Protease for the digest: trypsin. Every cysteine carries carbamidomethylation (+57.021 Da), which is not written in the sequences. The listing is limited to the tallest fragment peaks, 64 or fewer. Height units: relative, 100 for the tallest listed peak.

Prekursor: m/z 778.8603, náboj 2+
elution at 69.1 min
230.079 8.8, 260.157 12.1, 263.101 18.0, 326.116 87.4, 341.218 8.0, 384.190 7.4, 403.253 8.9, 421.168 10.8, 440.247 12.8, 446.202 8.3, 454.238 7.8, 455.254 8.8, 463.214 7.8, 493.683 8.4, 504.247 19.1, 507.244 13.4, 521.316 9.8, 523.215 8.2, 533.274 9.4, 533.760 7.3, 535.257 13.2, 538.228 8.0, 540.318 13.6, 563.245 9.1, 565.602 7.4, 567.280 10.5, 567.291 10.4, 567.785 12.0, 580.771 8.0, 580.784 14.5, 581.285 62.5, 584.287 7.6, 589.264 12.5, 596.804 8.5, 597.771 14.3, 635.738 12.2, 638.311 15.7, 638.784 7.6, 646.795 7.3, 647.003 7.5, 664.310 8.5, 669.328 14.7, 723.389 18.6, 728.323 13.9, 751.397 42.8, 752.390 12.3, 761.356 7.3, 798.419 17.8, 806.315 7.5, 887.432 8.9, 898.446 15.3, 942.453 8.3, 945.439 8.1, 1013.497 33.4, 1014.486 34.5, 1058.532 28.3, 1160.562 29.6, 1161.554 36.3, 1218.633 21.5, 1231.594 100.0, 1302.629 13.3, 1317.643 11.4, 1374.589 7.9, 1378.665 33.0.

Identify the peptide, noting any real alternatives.
ALCHVGLFDFAFC [secure, 99%]

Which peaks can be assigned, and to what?
263.101: int(FD), 326.116: y(2), 507.244: b(9)++, 580.784: b(10)++, 581.285: b(5), 597.771: y(10)-H2O++, 638.311: b(6), 751.397: b(7), 806.315: y(6), 898.446: b(8), 1013.497: b(9), 1160.562: b(10), 1231.594: b(11), 1378.665: b(12)

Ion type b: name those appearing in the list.
b5, b6, b7, b8, b9, b10, b11 and b12.

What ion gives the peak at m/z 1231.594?
The identity of the m/z 1231.594 peak is b(11): the first 11 residues (ALCHVGLFDFA), charge 1+.